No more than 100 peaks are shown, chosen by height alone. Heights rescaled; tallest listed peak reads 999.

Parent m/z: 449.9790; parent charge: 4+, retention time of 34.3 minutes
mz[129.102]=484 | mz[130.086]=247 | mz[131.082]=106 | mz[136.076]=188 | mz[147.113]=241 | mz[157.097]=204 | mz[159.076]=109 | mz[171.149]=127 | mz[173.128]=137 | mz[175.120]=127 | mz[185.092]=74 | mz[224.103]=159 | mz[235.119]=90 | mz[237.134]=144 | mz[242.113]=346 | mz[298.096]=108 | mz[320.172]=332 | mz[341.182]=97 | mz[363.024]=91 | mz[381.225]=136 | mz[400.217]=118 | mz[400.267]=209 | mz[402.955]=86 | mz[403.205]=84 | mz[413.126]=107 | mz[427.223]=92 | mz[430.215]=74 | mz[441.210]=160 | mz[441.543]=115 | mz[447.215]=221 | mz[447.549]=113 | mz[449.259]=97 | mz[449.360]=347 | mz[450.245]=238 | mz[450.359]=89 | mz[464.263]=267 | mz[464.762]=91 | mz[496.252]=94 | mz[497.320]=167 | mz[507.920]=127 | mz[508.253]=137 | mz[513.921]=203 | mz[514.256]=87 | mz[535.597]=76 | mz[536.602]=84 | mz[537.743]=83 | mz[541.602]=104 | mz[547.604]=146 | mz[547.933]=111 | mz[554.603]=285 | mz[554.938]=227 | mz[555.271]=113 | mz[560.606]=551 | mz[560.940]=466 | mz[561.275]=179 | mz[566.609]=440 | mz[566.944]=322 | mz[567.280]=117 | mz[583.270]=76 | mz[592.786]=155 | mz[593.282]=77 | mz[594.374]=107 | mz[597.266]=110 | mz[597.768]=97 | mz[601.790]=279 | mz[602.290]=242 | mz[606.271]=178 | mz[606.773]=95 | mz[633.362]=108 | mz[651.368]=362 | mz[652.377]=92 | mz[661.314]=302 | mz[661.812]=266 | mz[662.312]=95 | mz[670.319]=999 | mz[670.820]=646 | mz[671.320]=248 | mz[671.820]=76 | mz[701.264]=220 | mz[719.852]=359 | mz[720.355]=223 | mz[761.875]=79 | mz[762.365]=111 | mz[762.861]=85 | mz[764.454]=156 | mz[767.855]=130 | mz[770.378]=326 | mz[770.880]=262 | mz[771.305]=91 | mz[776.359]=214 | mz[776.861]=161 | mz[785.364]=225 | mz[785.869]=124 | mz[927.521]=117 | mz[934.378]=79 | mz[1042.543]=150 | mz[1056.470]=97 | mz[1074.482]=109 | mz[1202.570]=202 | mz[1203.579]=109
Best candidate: VGTTVHC(cam)DYLNRPHK
Probability: 99%
Modified residues: carbamidomethylation on C7; Monoisotopic mass: 1795.8788 Da; Mass error: +4.5 ppm; Intensity explained: 54%; Protein's organism: Homo sapiens; Measured neutral mass: 1795.887 Da; Residues the ladder does not order: N11-R12, P13-H14
Matched peaks:
147.113,y1
381.225,y3
651.368,y5
764.454,y6
927.521,y7
464.263,y7²⁺
1042.543,y8
1202.570,y9
601.790,y9²⁺
670.319,y10²⁺
447.215,y10³⁺
719.852,y11²⁺
770.378,y12²⁺
513.921,y12³⁺
547.604,y13³⁺
566.609,y14³⁺
157.097,b2
130.086,y1-NH3
592.786,y9-H2O²⁺
661.314,y10-H2O²⁺
341.182,b4-H2O
129.102,a2
131.082,internal GT-CO
159.076,internal GT
235.119,internal PH
237.134,internal VH
298.096,internal HC(cam)
413.126,internal HC(cam)D
136.076,imm Y
447.549,y10³⁺ isotope
464.762,y7²⁺ isotope
514.256,y12³⁺ isotope
566.944,y14³⁺ isotope
567.280,y14³⁺ 2nd isotope
593.282,y9-H2O²⁺ isotope
602.290,y9²⁺ isotope
652.377,y5 isotope
661.812,y10-H2O²⁺ isotope
662.312,y10-H2O²⁺ 2nd isotope
670.820,y10²⁺ isotope
671.320,y10²⁺ 2nd isotope
671.820,y10²⁺ 3rd isotope
720.355,y11²⁺ isotope
770.880,y12²⁺ isotope
1203.579,y9 isotope

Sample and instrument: The sample was sourced from Homo sapiens. Sample conditions: strain: HEK293T; material: cells. Protease for the digest: trypsin. Note that fragmentation was by HCD.